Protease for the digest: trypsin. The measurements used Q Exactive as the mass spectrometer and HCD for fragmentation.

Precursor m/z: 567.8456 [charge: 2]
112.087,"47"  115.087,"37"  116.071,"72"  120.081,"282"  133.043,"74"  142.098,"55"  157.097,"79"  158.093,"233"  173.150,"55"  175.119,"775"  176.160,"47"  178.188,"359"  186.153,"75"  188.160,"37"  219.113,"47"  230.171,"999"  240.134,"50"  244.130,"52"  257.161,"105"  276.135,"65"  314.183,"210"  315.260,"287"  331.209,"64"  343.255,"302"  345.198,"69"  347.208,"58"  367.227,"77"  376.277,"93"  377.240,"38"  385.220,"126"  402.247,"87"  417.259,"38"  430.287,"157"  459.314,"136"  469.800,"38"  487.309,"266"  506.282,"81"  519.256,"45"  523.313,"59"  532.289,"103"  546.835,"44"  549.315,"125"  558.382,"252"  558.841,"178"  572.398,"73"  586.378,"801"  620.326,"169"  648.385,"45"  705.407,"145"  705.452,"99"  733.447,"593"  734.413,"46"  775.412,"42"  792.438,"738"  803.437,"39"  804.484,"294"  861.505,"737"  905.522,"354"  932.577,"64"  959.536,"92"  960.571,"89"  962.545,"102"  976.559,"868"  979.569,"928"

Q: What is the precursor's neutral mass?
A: The expression (m/z − 1.00728) × 2 evaluates to 1133.677 Da.

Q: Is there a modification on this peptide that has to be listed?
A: Yes. Mods: a TMT 6/10/11-plex tag on the N-terminus.

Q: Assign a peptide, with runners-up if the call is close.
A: [TMT6plex]-LSGVFAGVR
Match confidence: 99%
Close rivals: nothing close

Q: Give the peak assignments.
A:
  175.119 y1+ +R
  331.209 y3+ +GV
  402.247 y4+ +A
  549.315 y5+ +F
  648.385 y6+ +V
  705.407 y7+ +G
  792.438 y8+ +S
  343.255 b1+ +[TMT6plex]-L
  430.287 b2+ +S
  487.309 b3+ +G
  586.378 b4+ +V
  733.447 b5+ +F
  804.484 b6+ +A
  861.505 b7+ +G
  960.571 b8+ +V
  158.093 y1-NH3+
  257.161 y2-NH3+
  314.183 y3-NH3+
  385.220 y4-NH3+
  532.289 y5-NH3+
  775.412 y8-NH3+
  315.260 a1+
  459.314 a3+
  558.382 a4+
  705.452 a5+
  932.577 a8+
  558.841 parent-H2O++
  157.097 internal GV
  219.113 internal FA
  244.130 internal SGV
  276.135 internal FAG
  112.087 immonium R-NH3
  120.081 immonium F
  230.171 cleaved tag

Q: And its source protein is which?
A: Hormone-sensitive lipase (LIPE, Q05469), residues 334 to 342.

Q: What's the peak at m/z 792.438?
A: m/z 792.438: y8+, the last 8 residues (SGVFAGVR), charge 1+.

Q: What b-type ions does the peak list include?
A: b1, b2, b3, b4, b5, b6, b7 and b8.

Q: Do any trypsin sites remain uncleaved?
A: Count: 0.